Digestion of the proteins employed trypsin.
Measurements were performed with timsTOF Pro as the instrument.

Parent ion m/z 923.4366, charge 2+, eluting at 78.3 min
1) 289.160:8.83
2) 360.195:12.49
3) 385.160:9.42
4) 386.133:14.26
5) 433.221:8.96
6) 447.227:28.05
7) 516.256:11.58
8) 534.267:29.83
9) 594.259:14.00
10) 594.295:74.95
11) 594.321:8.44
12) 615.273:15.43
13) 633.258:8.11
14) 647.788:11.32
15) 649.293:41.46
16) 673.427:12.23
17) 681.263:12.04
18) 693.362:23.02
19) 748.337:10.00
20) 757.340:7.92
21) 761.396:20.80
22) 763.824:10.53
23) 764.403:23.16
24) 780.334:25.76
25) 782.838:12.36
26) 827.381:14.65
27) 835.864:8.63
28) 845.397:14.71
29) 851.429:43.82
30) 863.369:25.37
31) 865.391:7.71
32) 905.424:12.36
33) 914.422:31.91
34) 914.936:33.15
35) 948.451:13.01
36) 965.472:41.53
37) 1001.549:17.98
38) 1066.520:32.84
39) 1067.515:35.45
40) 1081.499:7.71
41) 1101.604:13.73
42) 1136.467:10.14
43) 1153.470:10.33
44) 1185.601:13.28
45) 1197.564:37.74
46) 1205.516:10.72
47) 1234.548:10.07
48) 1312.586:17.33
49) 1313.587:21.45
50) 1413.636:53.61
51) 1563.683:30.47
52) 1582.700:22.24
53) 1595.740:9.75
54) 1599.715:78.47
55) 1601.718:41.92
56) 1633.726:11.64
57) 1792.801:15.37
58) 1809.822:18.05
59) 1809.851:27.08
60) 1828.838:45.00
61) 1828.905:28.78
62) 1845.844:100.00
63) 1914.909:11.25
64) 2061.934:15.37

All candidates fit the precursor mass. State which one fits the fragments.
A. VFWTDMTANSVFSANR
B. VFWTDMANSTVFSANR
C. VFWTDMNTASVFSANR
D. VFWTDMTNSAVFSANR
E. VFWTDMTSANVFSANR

Candidate D. Matched b and y fragment ions: 15 for A, 14 for B, 15 for C, 17 for D and 15 for E.

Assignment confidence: confident
Annotated peaks:
mz,ion
1845.844,precursor
1599.715,y14
594.295,y5
1413.636,y13
851.429,y8
965.472,y9
649.293,b5
1197.564,y11
1067.515,y10 13C
1066.520,y10
914.422,precursor-H2O^2+
534.267,b4
447.227,y4
780.334,b6
863.369,b7-H2O
764.403,y7
693.362,y6
1582.700,y14-NH3
1313.587,y12 13C
1312.586,y12
948.451,y9-NH3
360.195,y3
516.256,b4-H2O
647.788,y12-H2O^2+
1136.467,b10-NH3
1234.548,b11-H2O
433.221,b3
289.160,y2